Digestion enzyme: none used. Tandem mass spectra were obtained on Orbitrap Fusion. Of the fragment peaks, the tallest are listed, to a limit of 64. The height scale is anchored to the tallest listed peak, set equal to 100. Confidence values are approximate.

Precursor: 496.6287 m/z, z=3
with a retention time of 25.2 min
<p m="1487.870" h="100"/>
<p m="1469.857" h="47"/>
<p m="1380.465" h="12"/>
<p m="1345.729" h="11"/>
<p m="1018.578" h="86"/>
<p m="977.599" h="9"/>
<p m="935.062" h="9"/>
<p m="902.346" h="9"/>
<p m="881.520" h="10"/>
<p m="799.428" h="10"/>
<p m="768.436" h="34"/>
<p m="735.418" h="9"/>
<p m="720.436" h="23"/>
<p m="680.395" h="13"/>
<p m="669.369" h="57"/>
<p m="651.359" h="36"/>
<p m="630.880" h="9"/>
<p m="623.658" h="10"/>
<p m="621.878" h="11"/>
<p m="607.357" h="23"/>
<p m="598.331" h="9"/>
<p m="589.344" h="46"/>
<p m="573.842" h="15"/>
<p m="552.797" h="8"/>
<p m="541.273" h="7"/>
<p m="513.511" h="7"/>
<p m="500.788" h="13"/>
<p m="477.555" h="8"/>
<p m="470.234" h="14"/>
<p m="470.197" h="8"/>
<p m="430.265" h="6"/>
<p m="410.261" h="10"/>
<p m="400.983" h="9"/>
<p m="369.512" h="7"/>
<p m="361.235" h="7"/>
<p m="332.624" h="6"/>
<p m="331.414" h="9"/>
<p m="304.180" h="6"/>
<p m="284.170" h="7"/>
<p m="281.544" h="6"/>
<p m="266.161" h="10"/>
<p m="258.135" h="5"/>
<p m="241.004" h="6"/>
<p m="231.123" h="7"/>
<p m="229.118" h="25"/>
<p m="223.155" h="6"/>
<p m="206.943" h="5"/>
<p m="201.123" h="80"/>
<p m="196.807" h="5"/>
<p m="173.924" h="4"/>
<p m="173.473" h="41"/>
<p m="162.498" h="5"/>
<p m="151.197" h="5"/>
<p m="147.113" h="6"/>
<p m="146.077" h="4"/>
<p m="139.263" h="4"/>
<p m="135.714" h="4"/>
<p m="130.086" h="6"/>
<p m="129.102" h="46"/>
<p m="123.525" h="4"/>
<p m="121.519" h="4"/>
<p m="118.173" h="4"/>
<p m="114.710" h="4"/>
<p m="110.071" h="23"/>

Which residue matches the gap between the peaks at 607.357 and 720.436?
The residue matching the gap of 113.079 is leucine or isoleucine (L/I), residue mass 113.084.

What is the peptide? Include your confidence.
- DIIKHIVAKGEHK (99%)

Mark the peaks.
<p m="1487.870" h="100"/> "p"
<p m="1469.857" h="47"/> "?"
<p m="1380.465" h="12"/> "?"
<p m="1345.729" h="11"/> "?"
<p m="1018.578" h="86"/> "y9"
<p m="977.599" h="9"/> "?"
<p m="935.062" h="9"/> "?"
<p m="902.346" h="9"/> "?"
<p m="881.520" h="10"/> "y8"
<p m="799.428" h="10"/> "?"
<p m="768.436" h="34"/> "y7"
<p m="735.418" h="9"/> "?"
<p m="720.436" h="23"/> "b6"
<p m="680.395" h="13"/> "?"
<p m="669.369" h="57"/> "y6"
<p m="651.359" h="36"/> "y6-H2O"
<p m="630.880" h="9"/> "?"
<p m="623.658" h="10"/> "?"
<p m="621.878" h="11"/> "y11-NH3^2"
<p m="607.357" h="23"/> "b5"
<p m="598.331" h="9"/> "y5"
<p m="589.344" h="46"/> "b5-H2O"
<p m="573.842" h="15"/> "y10^2"
<p m="552.797" h="8"/> "?"
<p m="541.273" h="7"/> "?"
<p m="513.511" h="7"/> "?"
<p m="500.788" h="13"/> "y9-H2O^2"
<p m="477.555" h="8"/> "?"
<p m="470.234" h="14"/> "y4"
<p m="470.197" h="8"/> "?"
<p m="430.265" h="6"/> "?"
<p m="410.261" h="10"/> "b7^2"
<p m="400.983" h="9"/> "?"
<p m="369.512" h="7"/> "?"
<p m="361.235" h="7"/> "?"
<p m="332.624" h="6"/> "?"
<p m="331.414" h="9"/> "?"
<p m="304.180" h="6"/> "b5^2"
<p m="284.170" h="7"/> "y2"
<p m="281.544" h="6"/> "?"
<p m="266.161" h="10"/> "y2-H2O"
<p m="258.135" h="5"/> "?"
<p m="241.004" h="6"/> "?"
<p m="231.123" h="7"/> "?"
<p m="229.118" h="25"/> "b2"
<p m="223.155" h="6"/> "?"
<p m="206.943" h="5"/> "?"
<p m="201.123" h="80"/> "a2"
<p m="196.807" h="5"/> "?"
<p m="173.924" h="4"/> "?"
<p m="173.473" h="41"/> "?"
<p m="162.498" h="5"/> "?"
<p m="151.197" h="5"/> "?"
<p m="147.113" h="6"/> "y1"
<p m="146.077" h="4"/> "?"
<p m="139.263" h="4"/> "?"
<p m="135.714" h="4"/> "?"
<p m="130.086" h="6"/> "y1-NH3"
<p m="129.102" h="46"/> "y1-H2O"
<p m="123.525" h="4"/> "?"
<p m="121.519" h="4"/> "?"
<p m="118.173" h="4"/> "?"
<p m="114.710" h="4"/> "?"
<p m="110.071" h="23"/> "imm(H)"